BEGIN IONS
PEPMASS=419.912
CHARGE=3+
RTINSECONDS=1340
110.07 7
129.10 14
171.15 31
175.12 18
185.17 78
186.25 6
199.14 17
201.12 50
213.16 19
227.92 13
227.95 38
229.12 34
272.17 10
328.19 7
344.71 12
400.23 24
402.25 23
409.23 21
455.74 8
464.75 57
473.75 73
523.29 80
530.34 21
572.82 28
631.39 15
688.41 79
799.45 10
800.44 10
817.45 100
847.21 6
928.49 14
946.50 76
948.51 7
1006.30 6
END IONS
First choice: IVVEEGTKNIR (prob. 0.99)
Bond coverage: 9 of 10
Neutral mass: 1256.714 Da
Order not shown by the fragments: N9-I10
Ion assignments:
171.15	internal VV-CO
175.12	y1
185.17	a2
199.14	internal VV
201.12	internal VE-CO
213.16	b2
229.12	internal VE
328.19	internal VVE
344.71	y6²⁺
400.23	y7-H2O²⁺
402.25	y3
409.23	y7²⁺
464.75	y8-H2O²⁺
473.75	y8²⁺
523.29	y9²⁺
530.34	y4
572.82	y10²⁺
631.39	y5
688.41	y6
817.45	y7
928.49	y8-H2O
946.50	y8

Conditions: Organisms in this study: Mus musculus and Heterocephalus glaber. Proteins were cut into peptides with trypsin. Fragment spectra were generated by HCD and measured on Orbitrap Exploris 480.